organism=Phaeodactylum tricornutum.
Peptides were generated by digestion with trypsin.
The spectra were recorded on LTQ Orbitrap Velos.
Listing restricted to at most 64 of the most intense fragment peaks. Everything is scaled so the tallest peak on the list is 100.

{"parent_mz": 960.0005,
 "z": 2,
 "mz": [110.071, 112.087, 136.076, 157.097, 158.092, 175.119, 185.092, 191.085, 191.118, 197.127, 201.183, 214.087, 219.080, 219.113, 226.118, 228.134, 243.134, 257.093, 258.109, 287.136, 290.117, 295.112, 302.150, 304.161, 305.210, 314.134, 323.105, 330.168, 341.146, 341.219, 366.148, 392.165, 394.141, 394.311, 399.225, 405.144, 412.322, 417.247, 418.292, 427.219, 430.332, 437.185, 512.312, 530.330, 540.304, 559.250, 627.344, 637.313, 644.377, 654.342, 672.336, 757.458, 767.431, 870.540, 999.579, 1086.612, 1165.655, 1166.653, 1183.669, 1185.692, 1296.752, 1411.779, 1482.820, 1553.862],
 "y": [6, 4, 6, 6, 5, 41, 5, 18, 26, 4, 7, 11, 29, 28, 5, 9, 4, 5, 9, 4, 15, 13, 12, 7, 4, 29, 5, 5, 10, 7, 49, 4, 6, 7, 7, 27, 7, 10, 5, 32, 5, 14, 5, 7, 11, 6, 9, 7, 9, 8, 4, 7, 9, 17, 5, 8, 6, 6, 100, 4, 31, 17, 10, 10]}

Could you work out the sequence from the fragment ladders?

The precursor ion (m/z 960.0005, charge 2+) has a neutral mass of 1917.986 Da.

y ladder, read from the C-terminal end, beginning with water plus a proton (19.018):
y1 175.119: +156.101 = R
y2 304.161: +129.042 = E
y3 417.247: +113.086 = L/I
y4 530.330: +113.083 = L/I
y5 644.377: +114.047 = N
y6 757.458: +113.081 = L/I
y7 870.540: +113.082 = L/I
y8 999.579: +129.039 = E
y9 1086.612: +87.033 = S
y10 1183.669: +97.057 = P
y11 1296.752: +113.083 = L/I
y12 1411.779: +115.027 = D
y13 1482.820: +71.041 = A
y14 1553.862: +71.042 = A
From the last y ion to the whole peptide (MH+): 365.13 = a gap (residues unknown)

b series (read from the N-terminus; start 1.007, a proton):
b2 219.113: +218.106 = a gap that could be A + F
b3 366.148: +147.035 = M(+15.99)
b4 437.185: +71.037 = A

Result: [218.106 Da]M[+15.9949]AADLPSELLNLLER, incomplete where a mass is shown. Any L could be I.

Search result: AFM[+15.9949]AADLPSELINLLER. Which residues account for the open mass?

AF weighs 218.106, for the gap of 218.106.
The whole peptide comes to 1917.987 Da, against 1917.986 measured.

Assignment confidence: confident
Assignments:
1183.669: y10
366.148: b3
175.119: y1
427.219: LPSE internal
1296.752: y11
219.080: M[+15.9949]A internal
314.134: PSE internal
219.113: b2
405.144: M[+15.9949]AAD internal
191.118: a2
191.085: M[+15.9949]A-CO internal
1411.779: y12
870.540: y7
290.117: M[+15.9949]AA internal
437.185: b4
295.112: FM[+15.9949] internal
302.150: b3-CH4SO
540.304: PSELI internal
417.247: y3
1482.820: y13
1553.862: y14
258.109: AAD internal
644.377: y5
627.344: y5-NH3
228.134: IN internal
1086.612: y9
654.342: PSELIN internal
341.219: LIN internal
757.458: y6
530.330: y4
304.161: y2
1166.653: y10-H2O 13C
559.250: b6-CH4SO
157.097: PS-CO internal
1165.655: y10-H2O
185.092: PS internal
158.092: y1-NH3
999.579: y8
330.168: SEL internal
243.134: EL internal
112.087: Imm-R-NH3
672.336: b7-CH4SO
287.136: y2-NH3